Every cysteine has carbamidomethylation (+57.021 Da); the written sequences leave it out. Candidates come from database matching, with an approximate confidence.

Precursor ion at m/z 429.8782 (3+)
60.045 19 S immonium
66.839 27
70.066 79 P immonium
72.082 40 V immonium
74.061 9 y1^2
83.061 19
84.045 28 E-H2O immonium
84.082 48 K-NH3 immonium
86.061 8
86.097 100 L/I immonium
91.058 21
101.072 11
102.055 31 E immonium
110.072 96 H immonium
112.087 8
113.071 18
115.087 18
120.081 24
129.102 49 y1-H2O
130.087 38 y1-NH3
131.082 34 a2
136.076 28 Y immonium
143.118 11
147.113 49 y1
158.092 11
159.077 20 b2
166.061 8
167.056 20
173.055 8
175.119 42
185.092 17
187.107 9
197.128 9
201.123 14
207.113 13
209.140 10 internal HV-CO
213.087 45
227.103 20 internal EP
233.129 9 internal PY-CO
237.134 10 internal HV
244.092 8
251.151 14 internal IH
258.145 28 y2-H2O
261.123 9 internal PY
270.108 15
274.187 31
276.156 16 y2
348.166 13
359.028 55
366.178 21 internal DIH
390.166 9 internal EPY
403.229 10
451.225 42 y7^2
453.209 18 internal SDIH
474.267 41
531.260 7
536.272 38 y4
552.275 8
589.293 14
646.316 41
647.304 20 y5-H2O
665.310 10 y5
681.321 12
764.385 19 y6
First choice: ASDIHVEPYEK (99%)
Mods: none; Intensity explained: 61%; Bonds covered: 7 of 10; Source protein: Type IV pilus assembly ATPase PilB (pilB, Q1D098); Position in protein: 195-205; Precursor neutral mass: 1286.613 Da

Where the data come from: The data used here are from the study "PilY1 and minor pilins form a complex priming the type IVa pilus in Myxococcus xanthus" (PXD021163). The sample is from Myxococcus xanthus DK 1622. Experimental condition: strain: DK1622 derivative. Digested with trypsin. Acquired on Q Exactive.